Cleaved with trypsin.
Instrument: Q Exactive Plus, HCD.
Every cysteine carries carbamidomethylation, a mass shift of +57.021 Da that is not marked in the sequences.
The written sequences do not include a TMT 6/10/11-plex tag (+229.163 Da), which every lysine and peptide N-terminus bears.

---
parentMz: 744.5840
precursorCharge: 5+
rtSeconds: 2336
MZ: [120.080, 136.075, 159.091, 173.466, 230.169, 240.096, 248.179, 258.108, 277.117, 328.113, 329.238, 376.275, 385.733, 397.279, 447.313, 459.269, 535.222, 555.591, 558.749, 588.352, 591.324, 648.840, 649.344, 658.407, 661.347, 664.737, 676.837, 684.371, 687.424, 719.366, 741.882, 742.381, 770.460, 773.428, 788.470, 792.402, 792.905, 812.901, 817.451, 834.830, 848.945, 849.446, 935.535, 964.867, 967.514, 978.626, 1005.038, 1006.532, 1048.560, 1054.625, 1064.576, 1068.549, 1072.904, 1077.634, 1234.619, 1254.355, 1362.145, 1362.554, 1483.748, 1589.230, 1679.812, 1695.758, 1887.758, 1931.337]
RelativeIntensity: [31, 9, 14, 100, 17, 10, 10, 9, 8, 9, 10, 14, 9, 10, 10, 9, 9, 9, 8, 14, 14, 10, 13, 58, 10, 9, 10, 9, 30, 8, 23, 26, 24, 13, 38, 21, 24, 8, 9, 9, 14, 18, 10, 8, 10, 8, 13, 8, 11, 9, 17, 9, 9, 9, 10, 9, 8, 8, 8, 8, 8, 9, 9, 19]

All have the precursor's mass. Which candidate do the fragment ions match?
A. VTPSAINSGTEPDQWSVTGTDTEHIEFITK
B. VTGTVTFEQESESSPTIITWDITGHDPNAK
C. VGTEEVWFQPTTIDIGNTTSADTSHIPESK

Option B: VTGTVTFEQESESSPTIITWDITGHDPNAK. Matching the b and y ions to the spectrum gives 2 for A, 17 for B and 2 for C.

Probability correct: 0.99
Annotated peaks: 658.407 [y(4)], 788.470 [b(6)], 120.080 [imm F], 687.424 [b(5)], 742.381 [y(11)²⁺ iso1], 792.905 [y(12)²⁺ iso1], 770.460 [b(6)-H2O], 741.882 [y(11)²⁺], 792.402 [y(12)²⁺], 849.446 [y(13)²⁺ iso1], 230.169 [cleaved tag], 1064.576 [b(8)], 848.945 [y(13)²⁺], 159.091 [imm W], 588.352 [b(4)], 376.275 [y(1)], 591.324 [y(9)²⁺], 649.344 [y(10)²⁺ iso1], 773.428 [y(5)], 447.313 [y(2)], 967.514 [y(7)], 329.238 [b(1)], 240.096 [int. EQ-H2O], 648.840 [y(10)²⁺], 935.535 [b(7)], 1068.549 [y(8)], 258.108 [int. EQ], 277.117 [int. FE]